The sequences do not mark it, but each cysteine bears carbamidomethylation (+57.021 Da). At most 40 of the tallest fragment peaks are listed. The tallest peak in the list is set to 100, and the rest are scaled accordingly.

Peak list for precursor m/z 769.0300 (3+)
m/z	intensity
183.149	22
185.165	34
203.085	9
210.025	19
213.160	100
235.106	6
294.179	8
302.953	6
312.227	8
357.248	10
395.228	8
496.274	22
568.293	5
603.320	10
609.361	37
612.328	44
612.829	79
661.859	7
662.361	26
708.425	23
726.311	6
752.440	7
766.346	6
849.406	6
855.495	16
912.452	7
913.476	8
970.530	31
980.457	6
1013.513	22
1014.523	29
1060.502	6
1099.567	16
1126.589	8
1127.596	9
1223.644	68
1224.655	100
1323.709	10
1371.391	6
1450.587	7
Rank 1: AMLNQGQSNDFEDFVLTTFK
Chance of being right: 0.90
Modified residues: none; Elemental formula: C102H153N25O34S; Calculated mass: 2304.0732 Da; Precursor mass error: -2.2 ppm; Intensity explained: 21%; Bonds covered: 9 of 19; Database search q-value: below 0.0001; Protein: EGF-like domain-containing protein (CELE_R09H10.5, Q21884); Species: Caenorhabditis elegans
Matched peaks:
- b2+, 203.085
- y2+, 294.179
- y3+, 395.228
- y4+, 496.274
- y5+, 609.361
- y6+, 708.425
- y7+, 855.495
- y8+, 970.530
- y9+, 1099.567
- b13+, 1450.587

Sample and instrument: Sampled organism(s): Caenorhabditis elegans. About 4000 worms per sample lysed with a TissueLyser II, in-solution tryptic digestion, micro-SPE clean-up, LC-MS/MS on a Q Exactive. The sample: material: whole worms; extract: tryptic digest of worm lysate. Protein digestion was performed with trypsin. Instrument of acquisition: Q Exactive.